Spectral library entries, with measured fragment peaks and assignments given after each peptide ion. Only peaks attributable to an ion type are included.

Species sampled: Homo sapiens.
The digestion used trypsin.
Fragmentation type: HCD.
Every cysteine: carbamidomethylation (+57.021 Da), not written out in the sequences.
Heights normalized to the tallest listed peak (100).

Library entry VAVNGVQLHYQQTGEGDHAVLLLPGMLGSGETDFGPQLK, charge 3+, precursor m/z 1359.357
#1 1633.792(100) [y16]
#2 1222.146(91) [b23^2]
#3 1165.599(84) [b22^2]
#4 1109.057(74) [b21^2]
#5 1052.517(55) [b20^2]
#6 1002.980(35) [b19^2]
#7 689.398(26) [y6]
#8 1235.592(19) [y12]
#9 817.401(18) [y16^2]
#10 1746.875(16) [y17]
#11 967.451(15) [b18^2]
#12 542.332(13) [y5]
#13 1348.658(11) [y13]
#14 1081.580(10) [b10]
#15 485.309(10) [y4]
#16 918.524(9) [b9]
#17 1353.666(9) [precursor-NH3^3]
#18 1536.724(9) [y15]
#19 1213.630(9) [b23-NH3^2]
#20 1860.928(8) [y18+i]
#21 441.247(8) [b5]
#22 1044.009(7) [b20-NH3^2]
#23 1421.741(7) [b13-NH3]
#24 1859.938(6) [y18]
#25 1157.076(6) [b22-NH3^2]
#26 781.451(6) [b8]
#27 1365.188(6) [b26^2+i]
#28 171.112(6) [b2]
#29 1043.504(5) [b20-H2O^2]
#30 1100.547(5) [b21-NH3^2]
#31 905.471(5) [y8]
#32 994.469(5) [b19-NH3^2]
#33 110.071(5) [immonium H]
#34 1694.329(5) [b33^2]
#35 1178.565(5) [y11]
#36 147.113(3) [y1]
#37 260.196(3) [y2]
#38 1796.856(3) [b17]
#39 1364.685(3) [b26^2]
#40 1213.119(3) [b23-H2O^2]
#41 1768.862(3) [y33^2]
Certainty: secure

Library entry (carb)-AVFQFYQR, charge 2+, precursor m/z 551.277
#1 120.081(100) [immonium F]
#2 613.310(51) [y4]
#3 888.437(46) [y6]
#4 741.368(31) [y5]
#5 276.134(29) [internal-FQ]
#6 175.119(28) [y1]
#7 214.119(21) [b2]
#8 724.341(17) [y5-NH3]
#9 136.076(17) [immonium Y]
#10 115.050(12) [b1]
#11 286.151(12) [y2-NH3]
#12 466.242(11) [y3]
#13 303.178(8) [y2]
#14 449.217(8) [y3-NH3]
#15 292.129(8) [internal-YQ]
#16 101.071(7) [immonium Q]
#17 186.124(7) [a2]
#18 248.139(6) [internal-FQ-CO]
#19 596.279(5) [y4-NH3]
#20 871.416(5) [y6-NH3]
#21 987.505(5) [y7]
#22 423.202(4) [internal-FQF]
#23 158.092(4) [y1-NH3]
#24 439.197(3) [internal-QFY]
#25 375.204(3) [internal-VFQ]
Certainty: secure